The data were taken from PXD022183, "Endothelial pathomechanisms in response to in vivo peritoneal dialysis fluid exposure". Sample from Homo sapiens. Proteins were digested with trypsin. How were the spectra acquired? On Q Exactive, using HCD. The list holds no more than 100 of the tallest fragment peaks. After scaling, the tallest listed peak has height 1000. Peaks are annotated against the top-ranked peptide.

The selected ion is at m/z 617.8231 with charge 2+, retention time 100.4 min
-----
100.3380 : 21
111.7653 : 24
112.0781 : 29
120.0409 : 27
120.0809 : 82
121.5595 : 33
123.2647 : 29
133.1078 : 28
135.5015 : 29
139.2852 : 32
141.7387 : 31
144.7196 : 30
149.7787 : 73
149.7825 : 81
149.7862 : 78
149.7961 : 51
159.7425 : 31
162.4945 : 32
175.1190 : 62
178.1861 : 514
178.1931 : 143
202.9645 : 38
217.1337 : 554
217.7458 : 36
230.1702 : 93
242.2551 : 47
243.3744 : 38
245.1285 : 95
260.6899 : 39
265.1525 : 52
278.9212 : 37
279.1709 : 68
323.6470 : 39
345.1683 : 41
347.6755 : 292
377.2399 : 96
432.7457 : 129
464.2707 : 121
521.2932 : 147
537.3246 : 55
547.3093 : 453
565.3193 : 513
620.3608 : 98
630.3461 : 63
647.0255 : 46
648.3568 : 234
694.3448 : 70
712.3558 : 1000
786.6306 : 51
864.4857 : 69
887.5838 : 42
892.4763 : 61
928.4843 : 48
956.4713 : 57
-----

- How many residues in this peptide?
  The peptide has 8 residues.

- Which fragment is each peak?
  279.1709: y2, 377.2399: b1, 464.2707: b2, 565.3193: b3, 712.3558: b4, 956.4713: b6, 547.3093: b3-H2O, 648.3568: b4-CH4SO, 694.3448: b4-H2O, 892.4763: b6-CH4SO, 537.3246: a3, 928.4843: a6, 217.1337: int(PF-CO), 245.1285: int(PF), 120.0809: immonium F, 230.1702: intact tag

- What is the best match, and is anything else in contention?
  (tmt)-FSTM(ox)PFLF
Probability correct: 98%

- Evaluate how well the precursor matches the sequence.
  The expected m/z is 617.8226, making the error +0.8 ppm.